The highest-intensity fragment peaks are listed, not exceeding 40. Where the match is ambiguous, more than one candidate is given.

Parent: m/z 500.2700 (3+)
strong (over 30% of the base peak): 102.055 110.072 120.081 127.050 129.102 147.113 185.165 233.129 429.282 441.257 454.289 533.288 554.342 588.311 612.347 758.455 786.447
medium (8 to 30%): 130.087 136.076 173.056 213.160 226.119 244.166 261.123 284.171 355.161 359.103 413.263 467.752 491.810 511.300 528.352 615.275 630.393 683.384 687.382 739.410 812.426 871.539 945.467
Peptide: RVNAIEEVNNNVK (very high)
Chemical formula: C62H107N21O22
Theoretical neutral mass: 1497.7900 Da
Backbone bonds with an ion: 6 of 12
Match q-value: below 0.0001
Protein match: ADP-ribosylation factor-binding protein GGA1 (Gga1, Q8R0H9)
Position in protein: 214-226
Taxon: Mus musculus
Labelled peaks: 129.102 y1-H2O, 441.257 b4, 147.113 y1, 120.081 b2-NH3++, 102.055 imm E, 554.342 b5, 588.311 y5, 812.426 b7, 683.384 b6, 413.263 a4, 130.087 y1-NH3, 945.467 y8, 687.382 y6

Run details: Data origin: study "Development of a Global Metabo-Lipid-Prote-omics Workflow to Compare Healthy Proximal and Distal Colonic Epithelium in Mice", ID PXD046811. Organism: Mus musculus. Experimental condition: genotype: wild type; health: healthy. Peptides were produced with trypsin as the protease. These are HCD spectra acquired on Q Exactive HF-X.